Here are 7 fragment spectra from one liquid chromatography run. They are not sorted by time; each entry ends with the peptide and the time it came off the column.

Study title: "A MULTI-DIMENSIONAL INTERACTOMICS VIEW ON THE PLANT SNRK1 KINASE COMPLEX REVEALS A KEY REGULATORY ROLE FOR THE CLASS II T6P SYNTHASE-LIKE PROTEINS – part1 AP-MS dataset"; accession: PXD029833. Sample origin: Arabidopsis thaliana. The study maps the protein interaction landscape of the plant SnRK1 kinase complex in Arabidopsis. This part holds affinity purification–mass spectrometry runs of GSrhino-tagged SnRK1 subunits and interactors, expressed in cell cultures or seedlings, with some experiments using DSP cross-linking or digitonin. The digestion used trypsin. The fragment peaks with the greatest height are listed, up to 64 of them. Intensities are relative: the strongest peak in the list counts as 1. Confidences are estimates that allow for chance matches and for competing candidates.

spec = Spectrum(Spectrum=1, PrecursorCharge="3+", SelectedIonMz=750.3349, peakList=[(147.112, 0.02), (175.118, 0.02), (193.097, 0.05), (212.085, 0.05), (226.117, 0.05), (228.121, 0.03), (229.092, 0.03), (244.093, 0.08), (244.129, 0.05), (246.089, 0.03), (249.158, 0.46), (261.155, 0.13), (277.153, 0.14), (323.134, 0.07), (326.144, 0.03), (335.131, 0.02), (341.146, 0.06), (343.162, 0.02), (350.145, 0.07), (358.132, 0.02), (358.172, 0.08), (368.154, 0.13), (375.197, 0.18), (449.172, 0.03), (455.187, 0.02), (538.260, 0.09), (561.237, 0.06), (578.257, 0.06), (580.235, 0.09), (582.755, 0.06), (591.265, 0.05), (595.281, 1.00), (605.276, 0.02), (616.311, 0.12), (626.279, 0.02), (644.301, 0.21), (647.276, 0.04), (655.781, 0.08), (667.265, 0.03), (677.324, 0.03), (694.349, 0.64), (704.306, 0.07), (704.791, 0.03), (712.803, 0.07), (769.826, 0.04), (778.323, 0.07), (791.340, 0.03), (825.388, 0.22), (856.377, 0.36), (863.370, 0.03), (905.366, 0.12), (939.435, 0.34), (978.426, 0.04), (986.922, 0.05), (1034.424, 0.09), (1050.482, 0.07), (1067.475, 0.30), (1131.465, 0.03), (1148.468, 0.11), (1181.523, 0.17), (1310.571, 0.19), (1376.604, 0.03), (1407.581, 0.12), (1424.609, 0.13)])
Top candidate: YLTEHPDPNNENMVGYNNK
Confidence: 0.99
Other contenders: n/a
Ion assignments: 147.112 (y1), 261.155 (y2), 375.197 (y3), 538.260 (y4), 595.281 (y5), 694.349 (y6), 825.388 (y7), 939.435 (y8), 986.922 (y17^2), 277.153 (b2), 644.301 (b5), 856.377 (b7), 1067.475 (b9), 1181.523 (b10), 591.265 (b10^2), 655.781 (b11^2), 1424.609 (b12), 712.803 (b12^2), 778.323 (b13^2), 244.129 (y2-17), 358.172 (y3-17), 578.257 (y5-17), 677.324 (y6-17), 863.370 (y15-17^2), 582.755 (b10-17^2), 647.276 (b11-17^2), 1407.581 (b12-17), 249.158 (a2), 616.311 (a5), 229.092 (int. NN), 244.093 (int. NE), 246.089 (int. NM), 326.144 (int. PNN), 335.131 (int. GYN), 350.145 (int. HPD), 358.132 (int. NNE), 368.154 (int. TEH), 449.172 (int. GYNN), 455.187 (int. PNNE), 667.265 (int. PDPNNE)
Recorded at 34.8 min

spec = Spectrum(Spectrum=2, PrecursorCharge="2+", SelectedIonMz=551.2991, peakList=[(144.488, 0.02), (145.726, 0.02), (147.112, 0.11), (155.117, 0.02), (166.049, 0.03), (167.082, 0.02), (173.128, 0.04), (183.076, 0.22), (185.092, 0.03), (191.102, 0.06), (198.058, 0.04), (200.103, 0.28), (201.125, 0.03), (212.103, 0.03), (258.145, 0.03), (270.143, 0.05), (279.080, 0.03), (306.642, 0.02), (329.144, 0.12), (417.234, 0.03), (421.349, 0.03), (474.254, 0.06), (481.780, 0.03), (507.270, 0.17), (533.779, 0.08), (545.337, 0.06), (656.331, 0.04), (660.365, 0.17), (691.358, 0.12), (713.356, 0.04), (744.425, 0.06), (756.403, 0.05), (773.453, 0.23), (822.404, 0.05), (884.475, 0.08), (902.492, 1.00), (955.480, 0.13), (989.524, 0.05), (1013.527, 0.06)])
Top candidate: AQELDRLEK
Confidence: 0.99
Other contenders: n/a
Ion assignments: 147.112 (y1), 545.337 (y4), 660.365 (y5), 773.453 (y6), 902.492 (y7), 200.103 (b2), 329.144 (b3), 713.356 (b6), 955.480 (b8), 258.145 (y2-18), 884.475 (y7-18), 1013.527 (y8-17), 507.270 (y8-17^2), 183.076 (b2-17)
Recorded at 31.5 min

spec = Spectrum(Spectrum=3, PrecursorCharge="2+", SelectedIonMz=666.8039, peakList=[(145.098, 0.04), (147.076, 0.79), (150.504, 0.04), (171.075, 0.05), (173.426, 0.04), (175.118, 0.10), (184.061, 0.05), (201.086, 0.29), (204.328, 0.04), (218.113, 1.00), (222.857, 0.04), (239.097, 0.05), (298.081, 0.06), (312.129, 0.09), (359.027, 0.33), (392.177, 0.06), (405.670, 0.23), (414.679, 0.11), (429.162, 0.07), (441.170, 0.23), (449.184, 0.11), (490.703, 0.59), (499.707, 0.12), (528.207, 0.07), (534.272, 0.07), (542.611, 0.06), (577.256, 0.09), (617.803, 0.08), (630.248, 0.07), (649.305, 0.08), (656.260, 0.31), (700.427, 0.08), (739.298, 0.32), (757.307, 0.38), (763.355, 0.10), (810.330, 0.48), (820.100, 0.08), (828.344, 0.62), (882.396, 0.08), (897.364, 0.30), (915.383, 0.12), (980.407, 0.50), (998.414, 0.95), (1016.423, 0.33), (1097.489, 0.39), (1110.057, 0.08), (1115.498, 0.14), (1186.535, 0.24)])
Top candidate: SSHESGATASTVAQ
Confidence: 0.99
Other contenders: n/a
Ion assignments: 147.076 (y1), 218.113 (y2), 312.129 (b3), 441.170 (b4), 528.207 (b5), 656.260 (b7), 757.307 (b8), 828.344 (b9), 414.679 (b9^2), 915.383 (b10), 1016.423 (b11), 1115.498 (b12), 1186.535 (b13), 201.086 (y2-17), 739.298 (b8-18), 810.330 (b9-18), 405.670 (b9-18^2), 897.364 (b10-18), 449.184 (b10-18^2), 998.414 (b11-18), 499.707 (b11-18^2), 1097.489 (b12-18)
Recorded at 27.6 min

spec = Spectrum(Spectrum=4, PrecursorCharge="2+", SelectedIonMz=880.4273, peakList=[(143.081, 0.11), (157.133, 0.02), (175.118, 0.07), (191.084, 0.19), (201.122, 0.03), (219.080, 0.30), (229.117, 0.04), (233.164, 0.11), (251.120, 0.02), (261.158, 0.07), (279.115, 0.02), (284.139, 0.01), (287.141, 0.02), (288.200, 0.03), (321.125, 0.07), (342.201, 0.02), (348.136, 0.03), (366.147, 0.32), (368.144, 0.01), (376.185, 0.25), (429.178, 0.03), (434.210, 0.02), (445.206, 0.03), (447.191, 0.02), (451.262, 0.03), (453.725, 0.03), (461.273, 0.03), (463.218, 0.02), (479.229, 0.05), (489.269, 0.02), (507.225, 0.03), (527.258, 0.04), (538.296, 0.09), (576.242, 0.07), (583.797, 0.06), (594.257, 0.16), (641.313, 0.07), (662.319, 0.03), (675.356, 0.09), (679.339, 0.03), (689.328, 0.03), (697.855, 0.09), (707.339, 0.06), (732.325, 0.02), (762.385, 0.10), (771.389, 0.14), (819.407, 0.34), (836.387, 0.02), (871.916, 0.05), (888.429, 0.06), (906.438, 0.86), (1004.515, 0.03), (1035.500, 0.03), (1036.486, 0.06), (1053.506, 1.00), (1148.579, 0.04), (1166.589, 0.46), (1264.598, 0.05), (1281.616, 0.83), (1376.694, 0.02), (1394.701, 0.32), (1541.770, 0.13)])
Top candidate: SMFLDLFSGSHSYLR
Confidence: 0.99
Other contenders: n/a
Ion assignments: 175.118 (y1), 288.200 (y2), 451.262 (y3), 538.296 (y4), 675.356 (y5), 762.385 (y6), 819.407 (y7), 906.438 (y8), 453.725 (y8^2), 1053.506 (y9), 527.258 (y9^2), 1166.589 (y10), 583.797 (y10^2), 1281.616 (y11), 641.313 (y11^2), 1394.701 (y12), 697.855 (y12^2), 1541.770 (y13), 771.389 (y13^2), 219.080 (b2), 366.147 (b3), 479.229 (b4), 594.257 (b5), 707.339 (b6), 888.429 (y8-18), 445.206 (y8-17^2), 1035.500 (y9-18), 1036.486 (y9-17), 1148.579 (y10-18), 1264.598 (y11-17), 1376.694 (y12-18), 348.136 (b3-18), 576.242 (b5-18), 689.328 (b6-18), 191.084 (a2), 871.916 (precursor-17^2), 201.122 (int. LD-28), 229.117 (int. LD), 233.164 (int. FL-28), 251.120 (int. MF-28), 261.158 (int. FL), 279.115 (int. MF), 342.201 (int. LDL), 376.185 (int. FLD), 463.218 (int. DLFS), 489.269 (int. FLDL), 507.225 (int. MFLD)
Recorded at 44.5 min

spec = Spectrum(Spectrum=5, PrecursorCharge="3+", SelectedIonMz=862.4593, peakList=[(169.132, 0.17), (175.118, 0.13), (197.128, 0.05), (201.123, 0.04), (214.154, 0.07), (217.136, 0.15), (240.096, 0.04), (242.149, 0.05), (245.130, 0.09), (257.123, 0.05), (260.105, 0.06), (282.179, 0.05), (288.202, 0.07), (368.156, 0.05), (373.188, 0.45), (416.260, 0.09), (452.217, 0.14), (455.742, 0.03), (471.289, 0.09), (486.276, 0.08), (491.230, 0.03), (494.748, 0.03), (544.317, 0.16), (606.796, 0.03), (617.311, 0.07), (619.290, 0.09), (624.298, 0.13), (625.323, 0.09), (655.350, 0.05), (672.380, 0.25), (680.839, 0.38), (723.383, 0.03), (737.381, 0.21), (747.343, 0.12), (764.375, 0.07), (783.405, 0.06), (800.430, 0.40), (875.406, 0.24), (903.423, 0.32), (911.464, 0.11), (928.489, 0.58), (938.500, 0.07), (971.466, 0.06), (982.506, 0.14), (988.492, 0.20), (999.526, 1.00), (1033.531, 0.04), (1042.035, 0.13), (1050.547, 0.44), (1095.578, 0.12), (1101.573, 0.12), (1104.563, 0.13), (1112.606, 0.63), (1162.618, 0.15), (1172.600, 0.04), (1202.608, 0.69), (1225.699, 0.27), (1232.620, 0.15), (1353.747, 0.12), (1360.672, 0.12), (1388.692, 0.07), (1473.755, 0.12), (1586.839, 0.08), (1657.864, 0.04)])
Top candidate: LMQLPQHQQQQLLAQQQQQLR
Confidence: 0.99
Other contenders: n/a
Ion assignments: 175.118 (y1), 288.202 (y2), 416.260 (y3), 544.317 (y4), 672.380 (y5), 800.430 (y6), 928.489 (y7), 999.526 (y8), 1112.606 (y9), 1225.699 (y10), 1353.747 (y11), 1050.547 (y17^2), 245.130 (b2), 373.188 (b3), 486.276 (b4), 1104.563 (b9), 1232.620 (b10), 1360.672 (b11), 680.839 (b11^2), 1473.755 (b12), 737.381 (b12^2), 1586.839 (b13), 1657.864 (b14), 655.350 (y5-17), 783.405 (y6-17), 911.464 (y7-17), 982.506 (y8-17), 1095.578 (y9-17), 1042.035 (y17-17^2), 1162.618 (y19-17^2), 217.136 (a2), 214.154 (int. QL-28), 242.149 (int. QL), 257.123 (int. QQ), 260.105 (int. MQ), 491.230 (int. PQHQ), 619.290 (int. PQHQQ)
Recorded at 39.4 min

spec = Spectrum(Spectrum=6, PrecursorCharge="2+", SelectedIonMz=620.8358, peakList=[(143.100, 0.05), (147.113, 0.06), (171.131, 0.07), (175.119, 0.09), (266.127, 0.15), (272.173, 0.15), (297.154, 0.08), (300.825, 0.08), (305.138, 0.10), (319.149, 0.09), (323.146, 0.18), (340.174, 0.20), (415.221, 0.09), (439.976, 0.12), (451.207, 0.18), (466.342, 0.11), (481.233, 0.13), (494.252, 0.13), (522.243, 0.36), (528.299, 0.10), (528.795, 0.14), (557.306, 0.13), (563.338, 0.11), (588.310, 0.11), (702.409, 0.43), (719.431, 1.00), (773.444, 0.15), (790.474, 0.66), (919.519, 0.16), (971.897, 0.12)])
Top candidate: GQHQAPPPRPR
Confidence: 0.99
Other contenders: n/a
Ion assignments: 175.119 (y1), 272.173 (y2), 719.431 (y6), 790.474 (y7), 528.299 (y9^2), 323.146 (b3), 451.207 (b4), 522.243 (b5), 702.409 (y6-17), 773.444 (y7-17), 305.138 (b3-18), 494.252 (a5), 266.127 (int. QH)
Recorded at 26.3 min

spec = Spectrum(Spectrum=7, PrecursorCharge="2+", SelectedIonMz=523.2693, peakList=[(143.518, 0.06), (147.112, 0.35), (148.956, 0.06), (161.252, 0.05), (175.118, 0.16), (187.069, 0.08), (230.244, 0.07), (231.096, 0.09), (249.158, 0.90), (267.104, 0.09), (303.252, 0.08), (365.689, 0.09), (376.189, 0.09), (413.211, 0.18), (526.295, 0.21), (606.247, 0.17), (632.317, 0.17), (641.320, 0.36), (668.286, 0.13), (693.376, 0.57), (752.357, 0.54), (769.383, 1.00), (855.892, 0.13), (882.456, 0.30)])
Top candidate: YLQDLHEK
Confidence: 0.99
Other contenders: n/a
Ion assignments: 147.112 (y1), 413.211 (y3), 526.295 (y4), 641.320 (y5), 769.383 (y6), 882.456 (y7), 752.357 (y6-17), 376.189 (y6-18^2), 249.158 (a2)
Recorded at 31.2 min